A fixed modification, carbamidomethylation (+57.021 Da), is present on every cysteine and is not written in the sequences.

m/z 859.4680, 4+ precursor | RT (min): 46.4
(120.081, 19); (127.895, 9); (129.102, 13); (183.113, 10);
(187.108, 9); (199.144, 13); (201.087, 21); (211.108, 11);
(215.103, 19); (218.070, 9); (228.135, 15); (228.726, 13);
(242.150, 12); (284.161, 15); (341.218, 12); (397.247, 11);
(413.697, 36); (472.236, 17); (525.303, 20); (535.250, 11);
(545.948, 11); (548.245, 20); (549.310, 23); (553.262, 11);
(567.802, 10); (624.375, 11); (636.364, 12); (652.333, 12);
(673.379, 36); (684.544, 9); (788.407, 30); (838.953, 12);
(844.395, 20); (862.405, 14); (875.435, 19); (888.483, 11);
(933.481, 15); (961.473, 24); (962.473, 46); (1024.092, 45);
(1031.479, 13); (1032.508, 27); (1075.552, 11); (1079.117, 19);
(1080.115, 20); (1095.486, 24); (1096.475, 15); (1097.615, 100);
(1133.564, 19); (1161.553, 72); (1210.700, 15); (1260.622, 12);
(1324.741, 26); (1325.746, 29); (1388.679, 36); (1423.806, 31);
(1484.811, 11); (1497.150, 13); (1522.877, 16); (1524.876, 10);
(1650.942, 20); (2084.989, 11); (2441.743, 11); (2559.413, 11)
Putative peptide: RETWTTSVAEVQPSVLQVVNLPLVERPVCK, very likely, 90%
Mass error: +1.1 ppm
Explained intensity: 61%
Cleavages seen: 13 of 29
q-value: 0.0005
Precursor neutral mass: 3433.843 Da
Stretches of unproven order: R1-S7, P13-L16, P22-V24, E25-K30
Fragment assignments:
y9 1097.62
b10 1161.55
y18^2+ 1024.09
b12 1388.68
y12 1423.81
y6 788.41
y11 13C 1325.75
b9 1032.51
y11 1324.74
b8 961.47
y9^2+ 549.31
internal-AE 201.09
b7-H2O 844.40
internal-PSVLQ 525.30
y14 1650.94
y19-H2O^2+ 1079.12
a10 1133.56
b8-H2O^2+ 472.24
y13 1522.88
internal-PSV 284.16
y10 1210.70
internal-VQ 228.14
a8 933.48
b7 862.41
internal-VV 199.14
y1-H2O 129.10
internal-VLQ 341.22
b11 1260.62
internal-LQ 242.15
internal-PSVLQV 624.38
internal-PSVL 397.25
internal-SV 187.11

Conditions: Proteolytic enzyme: trypsin. Data were collected on Q Exactive.